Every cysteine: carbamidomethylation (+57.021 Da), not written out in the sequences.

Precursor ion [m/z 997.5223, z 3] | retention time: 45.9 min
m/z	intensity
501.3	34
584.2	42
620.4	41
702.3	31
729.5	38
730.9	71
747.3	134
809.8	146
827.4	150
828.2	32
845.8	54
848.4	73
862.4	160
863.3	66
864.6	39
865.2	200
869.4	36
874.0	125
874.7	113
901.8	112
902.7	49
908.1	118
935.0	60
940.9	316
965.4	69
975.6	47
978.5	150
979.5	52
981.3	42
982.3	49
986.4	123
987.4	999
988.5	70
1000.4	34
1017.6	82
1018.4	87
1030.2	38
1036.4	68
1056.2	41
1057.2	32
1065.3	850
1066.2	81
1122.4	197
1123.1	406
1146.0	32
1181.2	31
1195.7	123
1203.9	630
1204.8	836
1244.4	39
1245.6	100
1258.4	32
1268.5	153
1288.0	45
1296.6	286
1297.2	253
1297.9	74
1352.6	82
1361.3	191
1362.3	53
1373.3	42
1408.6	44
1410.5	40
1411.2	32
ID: GIVEGKYDGVPEEAFRNVGTIEEVLNR
Match confidence: 99%
Formula: C131H208N36O44; Calculated mass: 2989.5145 Da; Mass error: +10.2 ppm; Intensity explained: 57%; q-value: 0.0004; Taxon: Trichococcus patagoniensis; Neutral mass: 2989.545 Da
Labelled peaks:
501.3	y_4
809.8	y_14(2+)
874.0	y_15(2+)
987.4	y_17(2+)
1036.4	y_18(2+)
1065.3	y_19(2+)
1122.4	y_20(2+)
1203.9	y_21(2+)
1268.5	y_22(2+)
1296.6	y_23(2+)
1361.3	y_24(2+)
908.1	y_24(3+)
1410.5	y_25(2+)
940.9	y_25(3+)
584.2	b_6
747.3	b_7
862.4	b_8
1018.4	b_10
1244.4	b_12
874.7	b_16(2+)
1181.2	b_22(2+)
1245.6	b_23(2+)
1408.6	b_26(2+)
1352.6	y_24-NH3(2+) or y_24-H2O(2+)
863.3	b_8 isotope

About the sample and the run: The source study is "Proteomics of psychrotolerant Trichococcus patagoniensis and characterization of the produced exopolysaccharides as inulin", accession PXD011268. Sample: Trichococcus patagoniensis. Sample conditions: strain: DSM 18806T; material: cells; treatment: growth at 0 °C; extract: French press lysate, in-gel tryptic digest; fraction: gel slice b. Digested with trypsin. Spectra from LTQ Orbitrap, fragmentation method CID. The fragment scans are low resolution (about ±0.5 m/z).